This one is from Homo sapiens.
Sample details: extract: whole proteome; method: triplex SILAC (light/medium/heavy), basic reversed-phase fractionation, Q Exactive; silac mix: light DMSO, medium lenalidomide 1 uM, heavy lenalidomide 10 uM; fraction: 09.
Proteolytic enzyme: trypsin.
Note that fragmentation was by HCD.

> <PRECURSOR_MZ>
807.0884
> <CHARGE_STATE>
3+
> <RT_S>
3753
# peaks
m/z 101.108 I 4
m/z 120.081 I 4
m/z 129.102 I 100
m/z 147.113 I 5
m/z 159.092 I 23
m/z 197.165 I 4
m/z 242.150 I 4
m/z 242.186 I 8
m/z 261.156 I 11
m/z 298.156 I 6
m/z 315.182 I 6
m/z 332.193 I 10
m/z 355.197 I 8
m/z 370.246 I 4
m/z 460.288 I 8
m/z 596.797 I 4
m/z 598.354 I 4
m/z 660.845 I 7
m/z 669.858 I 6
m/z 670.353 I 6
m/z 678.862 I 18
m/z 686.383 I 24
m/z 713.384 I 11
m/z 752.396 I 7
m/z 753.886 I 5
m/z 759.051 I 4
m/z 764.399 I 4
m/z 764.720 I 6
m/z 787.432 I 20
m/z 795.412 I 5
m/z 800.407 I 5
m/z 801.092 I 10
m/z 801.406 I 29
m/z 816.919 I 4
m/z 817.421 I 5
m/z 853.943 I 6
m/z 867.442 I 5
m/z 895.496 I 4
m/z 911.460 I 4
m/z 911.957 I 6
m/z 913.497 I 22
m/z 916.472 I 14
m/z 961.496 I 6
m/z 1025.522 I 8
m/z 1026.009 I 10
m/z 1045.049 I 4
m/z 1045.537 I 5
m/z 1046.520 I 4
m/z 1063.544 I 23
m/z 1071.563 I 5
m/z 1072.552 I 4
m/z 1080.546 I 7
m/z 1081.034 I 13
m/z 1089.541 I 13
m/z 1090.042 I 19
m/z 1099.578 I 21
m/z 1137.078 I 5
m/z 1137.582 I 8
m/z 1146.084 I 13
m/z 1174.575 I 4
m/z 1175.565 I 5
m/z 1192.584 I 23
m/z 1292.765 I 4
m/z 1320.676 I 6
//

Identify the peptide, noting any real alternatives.
KLQEVDSLWKEFETPEKANK - near certain

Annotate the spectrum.
101.108 a1
120.081 imm(F)
129.102 y1-H2O
147.113 y1
159.092 imm(W)
242.150 internal-LQ
242.186 b2
261.156 y2
315.182 internal-WK
332.193 y3
355.197 internal-PEK
370.246 b3
460.288 y4
596.797 y10++
598.354 b5
660.845 y11++
669.858 b11-H2O++
670.353 b11-NH3++
678.862 b11++
686.383 y6
713.384 b6
752.396 b12++
753.886 y12++
787.432 y7
801.092 prec-H2O+++
801.406 prec-NH3+++
816.919 b13++
817.421 b13++ isotope
853.943 y14++
867.442 b14++
895.496 b8-H2O
911.460 y15++
911.957 y15++ isotope
913.497 b8
916.472 y8
1045.537 y9-H2O
1046.520 y9-NH3
1063.544 y9
1081.034 y18-NH3++
1089.541 y18++
1090.042 y18++ isotope
1099.578 b9
1137.078 b19++
1137.582 b19++ isotope
1146.084 y19++
1174.575 y10-H2O
1175.565 y10-NH3
1192.584 y10
1320.676 y11

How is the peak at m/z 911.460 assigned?
m/z 911.460 corresponds to y15++, i.e. the last 15 residues (DSLWKEFETPEKANK), charge 2+.

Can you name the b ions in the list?
b2, b3, b5, b6, b8, b9, b11, b12, b13, b14 and b19.